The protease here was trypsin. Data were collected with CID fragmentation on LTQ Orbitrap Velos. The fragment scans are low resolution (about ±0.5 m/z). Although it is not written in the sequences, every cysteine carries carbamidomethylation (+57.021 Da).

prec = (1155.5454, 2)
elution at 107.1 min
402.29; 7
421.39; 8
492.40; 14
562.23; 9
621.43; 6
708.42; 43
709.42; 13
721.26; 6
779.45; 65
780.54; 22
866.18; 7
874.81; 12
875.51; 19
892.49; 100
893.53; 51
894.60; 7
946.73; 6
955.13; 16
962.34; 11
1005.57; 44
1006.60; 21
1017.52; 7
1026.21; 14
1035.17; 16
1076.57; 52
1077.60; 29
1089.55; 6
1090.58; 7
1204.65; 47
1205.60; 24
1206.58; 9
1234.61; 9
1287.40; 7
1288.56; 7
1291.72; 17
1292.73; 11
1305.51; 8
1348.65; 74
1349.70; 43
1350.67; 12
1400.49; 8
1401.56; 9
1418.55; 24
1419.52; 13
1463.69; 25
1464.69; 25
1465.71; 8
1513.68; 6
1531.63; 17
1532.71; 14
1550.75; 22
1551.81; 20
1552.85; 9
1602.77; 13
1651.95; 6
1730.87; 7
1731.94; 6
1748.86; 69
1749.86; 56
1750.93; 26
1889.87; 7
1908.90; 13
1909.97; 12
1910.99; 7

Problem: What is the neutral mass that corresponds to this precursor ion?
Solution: It is 2309.076 Da, since (m/z − 1.00728) × 2 gives that value.

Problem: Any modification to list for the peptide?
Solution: No, there is none to report.

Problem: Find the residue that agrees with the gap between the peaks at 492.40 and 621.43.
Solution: A residue mass of 129.04, that of glutamate (E), matches the observed gap of 129.03.

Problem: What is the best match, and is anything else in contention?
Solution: {"LQCCPTSDGSGAAILASEAFVR": "confident, 99%"}

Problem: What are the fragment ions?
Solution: y3 at 421.39; y4 at 492.40; y5 at 621.43; y6 at 708.42; y7 at 779.45; y8 at 892.49; y9 at 1005.57; y10 at 1076.57; y12 at 1204.65; y13 at 1291.72; y14 at 1348.65; y15 at 1463.69; y16 at 1550.75; y17 at 1651.95; y18 at 1748.86; y18^2+ at 874.81; y19 at 1908.90; y19^2+ at 955.13; y20^2+ at 1035.17; b3 at 402.29; b4 at 562.23; b8 at 962.34; b13 at 1305.51; b14 at 1418.55; b15 at 1531.63; b16 at 1602.77; b19 at 1889.87; y18-18 at 1730.87; b10-17 at 1089.55; b13-18 at 1287.40; b14-18 at 1400.49; b14-17 at 1401.56; b15-18 at 1513.68; y6 M+1 at 709.42; y7 M+1 at 780.54; y8 M+1 at 893.53; y9 M+1 at 1006.60; y10 M+1 at 1077.60; y12 M+1 at 1205.60; y13 M+1 at 1292.73; y14 M+1 at 1349.70; b14 M+1 at 1419.52; y15 M+1 at 1464.69; y16 M+1 at 1551.81; y18-18 M+1 at 1731.94; y18 M+1 at 1749.86; y19 M+1 at 1909.97

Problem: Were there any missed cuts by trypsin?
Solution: Zero missed sites.

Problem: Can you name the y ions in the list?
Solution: y3, y4, y5, y6, y7, y8, y9, y10, y12, y13, y14, y15, y16, y17, y18, y19 and y20.

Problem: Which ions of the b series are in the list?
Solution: b3, b4, b8, b13, b14, b15, b16 and b19.